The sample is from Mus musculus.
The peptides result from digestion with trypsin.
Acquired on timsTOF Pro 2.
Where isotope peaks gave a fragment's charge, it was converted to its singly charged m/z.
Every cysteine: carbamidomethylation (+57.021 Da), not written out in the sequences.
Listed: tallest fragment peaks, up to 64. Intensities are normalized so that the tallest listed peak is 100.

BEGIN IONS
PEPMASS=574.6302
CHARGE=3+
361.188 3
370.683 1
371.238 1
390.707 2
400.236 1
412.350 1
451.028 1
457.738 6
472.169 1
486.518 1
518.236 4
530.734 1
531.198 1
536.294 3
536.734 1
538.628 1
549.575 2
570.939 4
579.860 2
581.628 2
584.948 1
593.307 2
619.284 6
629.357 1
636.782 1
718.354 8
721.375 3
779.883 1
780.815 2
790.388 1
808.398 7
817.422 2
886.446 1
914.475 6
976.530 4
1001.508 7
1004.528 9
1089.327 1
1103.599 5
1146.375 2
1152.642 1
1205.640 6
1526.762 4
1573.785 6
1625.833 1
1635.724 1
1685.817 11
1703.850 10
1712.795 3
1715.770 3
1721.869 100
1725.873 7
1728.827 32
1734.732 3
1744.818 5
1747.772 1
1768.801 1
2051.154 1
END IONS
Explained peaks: {"518.236": "y4", "619.284": "y5", "718.354": "y6", "817.422": "y7", "914.475": "y8", "457.738": "y8(2+)", "1001.508": "y9", "536.294": "b4", "593.307": "b5", "721.375": "b6", "361.188": "b6(2+)", "808.398": "b7", "1004.528": "b9", "1103.599": "b10", "790.388": "b7-H2O", "779.883": "b14-NH3(2+)", "371.238": "a3", "976.530": "a9", "1721.869": "p"}
Proposed peptides:
  RELHGQSPVVTPCNK (confident)
Precursor error: +0.5 ppm; Intensity explained: 58%; Cleavages seen: 8 of 14; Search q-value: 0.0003; Protein match: Cleavage and polyadenylation specificity factor subunit 6 (Cpsf6, Q6NVF9); Residues: 147-161; Species: Mus musculus; Precursor neutral mass: 1720.869 Da; Order not fixed by the main ion series: R1-H4, P12-K15